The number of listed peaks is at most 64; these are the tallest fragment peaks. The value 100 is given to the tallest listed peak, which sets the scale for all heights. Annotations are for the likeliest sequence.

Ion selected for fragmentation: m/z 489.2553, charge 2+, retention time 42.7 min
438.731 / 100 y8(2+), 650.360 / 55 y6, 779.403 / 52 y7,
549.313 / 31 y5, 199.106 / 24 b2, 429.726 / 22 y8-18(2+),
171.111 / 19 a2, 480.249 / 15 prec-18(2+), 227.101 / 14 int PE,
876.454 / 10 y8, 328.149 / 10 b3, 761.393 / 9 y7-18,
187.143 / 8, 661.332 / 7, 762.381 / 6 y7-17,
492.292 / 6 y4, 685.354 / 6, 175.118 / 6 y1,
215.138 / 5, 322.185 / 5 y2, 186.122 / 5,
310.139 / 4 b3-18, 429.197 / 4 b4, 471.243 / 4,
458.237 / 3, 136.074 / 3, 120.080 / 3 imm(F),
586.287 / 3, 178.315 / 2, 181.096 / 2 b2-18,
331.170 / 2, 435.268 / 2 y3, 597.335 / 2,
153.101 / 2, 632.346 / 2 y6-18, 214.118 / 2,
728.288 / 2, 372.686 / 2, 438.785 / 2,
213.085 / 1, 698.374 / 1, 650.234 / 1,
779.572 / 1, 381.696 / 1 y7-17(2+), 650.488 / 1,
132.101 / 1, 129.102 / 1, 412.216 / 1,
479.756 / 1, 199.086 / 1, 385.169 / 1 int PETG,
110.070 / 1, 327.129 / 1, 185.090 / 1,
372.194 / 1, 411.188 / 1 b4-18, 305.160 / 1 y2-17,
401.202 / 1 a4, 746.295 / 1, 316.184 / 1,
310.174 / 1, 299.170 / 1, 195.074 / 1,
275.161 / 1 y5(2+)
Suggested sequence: TPETGGLFR (prob. 99%)
Mods: none
Molecular formula: C43H68N12O14
Measured neutral mass: 976.496 Da

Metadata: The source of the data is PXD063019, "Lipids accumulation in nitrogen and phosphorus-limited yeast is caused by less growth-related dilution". The study's record names Yarrowia lipolytica and Rhodotorula toruloides. Recorded for this sample: strain: IFO0880; material: cells; method: label-free data-dependent acquisition, Orbitrap Fusion Lumos. Digestion: trypsin. Which fragmentation method? HCD.